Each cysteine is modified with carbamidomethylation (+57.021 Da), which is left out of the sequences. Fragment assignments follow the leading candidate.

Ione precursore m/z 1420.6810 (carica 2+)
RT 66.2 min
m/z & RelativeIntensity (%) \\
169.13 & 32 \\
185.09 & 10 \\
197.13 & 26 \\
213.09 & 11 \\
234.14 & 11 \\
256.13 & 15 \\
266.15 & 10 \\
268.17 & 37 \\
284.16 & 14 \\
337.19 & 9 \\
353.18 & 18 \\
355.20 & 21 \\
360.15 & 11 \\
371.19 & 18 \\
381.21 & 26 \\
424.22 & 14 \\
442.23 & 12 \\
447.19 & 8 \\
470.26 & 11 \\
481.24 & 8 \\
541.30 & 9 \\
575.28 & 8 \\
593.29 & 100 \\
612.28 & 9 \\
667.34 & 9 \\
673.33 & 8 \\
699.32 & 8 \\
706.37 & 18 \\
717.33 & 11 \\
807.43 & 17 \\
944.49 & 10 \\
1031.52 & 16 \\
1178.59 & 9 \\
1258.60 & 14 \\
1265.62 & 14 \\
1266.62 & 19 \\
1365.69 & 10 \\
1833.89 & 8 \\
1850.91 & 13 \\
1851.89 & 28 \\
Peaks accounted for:
234.14	y(2) +SK
381.21	y(3) +F
593.29	y(5) +PD
706.37	y(6) +L
807.43	y(7) +T
944.49	y(8) +H
1031.52	y(9) +S
1178.59	y(10) +F
1265.62	y(11) +S
1850.91	y(18)
371.19	b(4)
470.26	b(5) +V
541.30	b(6) +A
575.28	y(5)-H2O
1833.89	y(18)-NH3
256.13	b(3)-H2O
353.18	b(4)-H2O
667.34	b(8)-H2O
169.13	int. PV-CO
185.09	int. SP
197.13	int. PV
213.09	int. PD
266.15	int. SPV-H2O
268.17	int. PVA
284.16	int. SPV
355.20	int. SPVA
360.15	int. PDF
447.19	int. PDFS
1266.62	y(11) iso1
Plausible peptides: {"VSSPVASGMSSPSGGSTVSFSHTLPDFSK": "fairly confident, 90%"}
Calculated monoisotopic mass: 2839.3334 Da; Intensity explained: 80%; Cleavages seen: 13 of 28; Source protein: Tensin-1 (TNS1, Q9HBL0); Species: Homo sapiens; Measured neutral mass: 2839.347 Da; Residues the ladder does not order: V1-P4, S7-S11, P12-V18, P25-D26, S28-K29

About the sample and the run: Source species: Homo sapiens. Protease: trypsin. The technique used to fragment the peptides was HCD.